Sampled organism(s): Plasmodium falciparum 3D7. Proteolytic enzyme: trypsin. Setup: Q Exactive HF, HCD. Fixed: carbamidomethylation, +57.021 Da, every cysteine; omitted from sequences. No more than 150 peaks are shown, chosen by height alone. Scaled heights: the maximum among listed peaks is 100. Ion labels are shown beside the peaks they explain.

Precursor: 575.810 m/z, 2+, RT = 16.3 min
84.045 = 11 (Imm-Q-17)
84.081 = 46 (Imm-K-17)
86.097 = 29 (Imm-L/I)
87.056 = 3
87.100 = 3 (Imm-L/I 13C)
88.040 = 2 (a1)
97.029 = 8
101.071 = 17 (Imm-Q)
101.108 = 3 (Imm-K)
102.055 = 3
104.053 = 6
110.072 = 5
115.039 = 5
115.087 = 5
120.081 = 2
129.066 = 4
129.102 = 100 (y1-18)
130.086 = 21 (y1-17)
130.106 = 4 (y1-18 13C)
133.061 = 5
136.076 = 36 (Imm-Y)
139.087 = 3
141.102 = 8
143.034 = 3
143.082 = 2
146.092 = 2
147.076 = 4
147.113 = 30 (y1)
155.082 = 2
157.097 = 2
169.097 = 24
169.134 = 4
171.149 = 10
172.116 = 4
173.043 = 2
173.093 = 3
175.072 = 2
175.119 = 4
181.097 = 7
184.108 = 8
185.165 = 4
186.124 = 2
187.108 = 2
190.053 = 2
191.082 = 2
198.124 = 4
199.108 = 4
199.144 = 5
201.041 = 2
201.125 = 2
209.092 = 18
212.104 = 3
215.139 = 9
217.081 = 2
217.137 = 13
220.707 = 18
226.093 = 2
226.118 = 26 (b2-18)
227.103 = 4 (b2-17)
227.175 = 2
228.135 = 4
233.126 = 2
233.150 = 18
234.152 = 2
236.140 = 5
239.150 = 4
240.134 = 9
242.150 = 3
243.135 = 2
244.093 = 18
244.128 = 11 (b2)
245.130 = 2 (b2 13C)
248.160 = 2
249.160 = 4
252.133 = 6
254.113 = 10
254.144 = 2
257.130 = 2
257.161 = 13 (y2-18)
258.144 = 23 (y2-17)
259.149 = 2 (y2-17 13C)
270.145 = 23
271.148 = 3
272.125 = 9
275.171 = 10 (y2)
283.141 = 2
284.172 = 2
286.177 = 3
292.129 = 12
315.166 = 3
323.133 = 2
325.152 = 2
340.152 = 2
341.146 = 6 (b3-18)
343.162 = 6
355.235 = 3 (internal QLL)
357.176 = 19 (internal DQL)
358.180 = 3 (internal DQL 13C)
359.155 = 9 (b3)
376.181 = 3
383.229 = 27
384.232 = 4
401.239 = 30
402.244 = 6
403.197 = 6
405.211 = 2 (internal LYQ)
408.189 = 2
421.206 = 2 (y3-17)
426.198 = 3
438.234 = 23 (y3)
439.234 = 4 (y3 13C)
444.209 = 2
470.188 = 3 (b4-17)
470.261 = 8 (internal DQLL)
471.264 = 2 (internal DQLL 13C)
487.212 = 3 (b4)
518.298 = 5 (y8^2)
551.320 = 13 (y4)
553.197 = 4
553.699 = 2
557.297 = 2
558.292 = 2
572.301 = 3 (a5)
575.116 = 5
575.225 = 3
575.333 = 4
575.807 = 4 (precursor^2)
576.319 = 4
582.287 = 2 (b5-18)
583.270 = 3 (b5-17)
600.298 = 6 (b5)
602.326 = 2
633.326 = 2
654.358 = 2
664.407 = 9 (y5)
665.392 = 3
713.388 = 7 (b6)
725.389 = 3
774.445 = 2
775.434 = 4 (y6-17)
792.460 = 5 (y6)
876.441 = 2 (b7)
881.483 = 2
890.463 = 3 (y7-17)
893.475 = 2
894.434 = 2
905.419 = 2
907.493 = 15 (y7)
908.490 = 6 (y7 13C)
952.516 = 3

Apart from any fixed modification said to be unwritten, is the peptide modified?
No reportable modification.

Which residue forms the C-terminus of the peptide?
K = lysine.

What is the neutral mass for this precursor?
The neutral mass is 1149.605 Da, from (m/z − 1.00728) × 2.

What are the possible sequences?
DKDQLLYQK - 99%